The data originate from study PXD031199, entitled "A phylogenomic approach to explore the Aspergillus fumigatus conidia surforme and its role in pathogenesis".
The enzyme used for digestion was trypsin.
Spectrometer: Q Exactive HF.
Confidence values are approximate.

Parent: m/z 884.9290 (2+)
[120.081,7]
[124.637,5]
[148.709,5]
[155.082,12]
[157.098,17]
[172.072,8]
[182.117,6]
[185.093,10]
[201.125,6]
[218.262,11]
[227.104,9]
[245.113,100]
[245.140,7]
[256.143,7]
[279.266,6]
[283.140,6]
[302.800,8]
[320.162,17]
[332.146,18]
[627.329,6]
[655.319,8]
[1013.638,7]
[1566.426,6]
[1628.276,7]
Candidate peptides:
* GNVGNPWGSNIIEVSPE (prob. 0.60)
* another sequence or form (prob. 0.40)
Measured neutral mass: 1767.843 Da
Fragment annotation: [(245.113, "y2+"), (332.146, "y3+"), (172.072, "b2+"), (227.104, "y2-H2O+"), (655.319, "y6-H2O+"), (157.098, "internal VG"), (185.093, "internal SP")]